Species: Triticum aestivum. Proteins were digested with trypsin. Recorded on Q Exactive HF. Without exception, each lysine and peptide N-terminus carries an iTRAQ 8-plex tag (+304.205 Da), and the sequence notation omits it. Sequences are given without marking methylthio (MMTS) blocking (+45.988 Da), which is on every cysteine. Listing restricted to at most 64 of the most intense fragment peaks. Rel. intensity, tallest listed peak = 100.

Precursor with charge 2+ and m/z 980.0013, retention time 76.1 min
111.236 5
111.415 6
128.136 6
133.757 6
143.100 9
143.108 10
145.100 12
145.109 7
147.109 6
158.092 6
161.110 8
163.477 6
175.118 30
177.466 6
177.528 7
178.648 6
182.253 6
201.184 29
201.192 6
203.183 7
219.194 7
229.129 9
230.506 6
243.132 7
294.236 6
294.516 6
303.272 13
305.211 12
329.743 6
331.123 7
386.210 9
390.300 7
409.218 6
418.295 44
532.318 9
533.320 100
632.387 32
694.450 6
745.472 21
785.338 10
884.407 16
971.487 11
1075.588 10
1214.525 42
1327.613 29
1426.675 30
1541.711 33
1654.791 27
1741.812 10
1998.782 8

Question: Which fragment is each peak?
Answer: 175.118 [y1] | 785.338 [y6] | 884.407 [y7] | 1214.525 [y10] | 1327.613 [y11] | 1426.675 [y12] | 1541.711 [y13] | 418.295 [b1] | 533.320 [b2] | 632.387 [b3] | 745.472 [b4] | 1075.588 [b7] | 158.092 [y1-NH3] | 390.300 [a1] | 971.487 [precursor-NH3²⁺] | 331.123 [internal-SNE] | 305.211 [cleaved tag]

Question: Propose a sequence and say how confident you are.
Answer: LDVISNEVFSNCLR [0.99]

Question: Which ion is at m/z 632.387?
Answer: Identity of m/z 632.387: b3 - the first 3 residues (LDV), charge 1+.

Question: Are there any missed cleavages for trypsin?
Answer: No missed sites.

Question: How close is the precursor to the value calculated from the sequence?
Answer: A theoretical m/z of 980.0027 puts the error at -1.4 ppm.